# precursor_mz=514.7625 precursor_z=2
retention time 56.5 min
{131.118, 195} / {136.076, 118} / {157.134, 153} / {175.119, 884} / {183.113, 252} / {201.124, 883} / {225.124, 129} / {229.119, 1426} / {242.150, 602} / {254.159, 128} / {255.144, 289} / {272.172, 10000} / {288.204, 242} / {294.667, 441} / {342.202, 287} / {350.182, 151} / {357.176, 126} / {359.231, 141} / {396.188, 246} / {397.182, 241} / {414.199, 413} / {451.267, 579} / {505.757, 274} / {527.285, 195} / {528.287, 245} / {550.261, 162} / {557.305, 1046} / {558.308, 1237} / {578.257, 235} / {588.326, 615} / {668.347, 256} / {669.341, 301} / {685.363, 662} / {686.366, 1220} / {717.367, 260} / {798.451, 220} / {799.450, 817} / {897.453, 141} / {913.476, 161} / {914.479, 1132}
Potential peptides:
1. (pyro)-QSLEHYLR (confidence 90%)
Monoisotopic mass: 1027.5087 Da
Error: +1.7 ppm
Explained intensity: 15%
Residues whose order the peaks leave open: Q1-L3
Peak labels: {"imm(Y)": 136.076, "y(1)": 175.119, "y(2)": 288.204, "y(4)²⁺": 294.667, "y(5)-H2O²⁺": 350.182, "y(3)": 451.267, "precursor-H2O²⁺": 505.757, "a(5)": 550.261, "b(5)": 578.257, "y(4)": 588.326, "y(5)": 717.367}
Probably co-isolated: IDIQGLDPR/2 at m/z 513.78, with b(2) 229.119, y(2) 272.172, b(3) 342.202, b(5) 527.285, y(5) 557.305, y(6) 685.363, y(7) 798.451, y(8) 913.476

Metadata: Taxonomy: Moorella thermoacetica ATCC 39073. Recorded for this sample: strain: ATCC 39073. The sample was digested using trypsin. MS/MS on Orbitrap Fusion Lumos, fragmentation by HCD.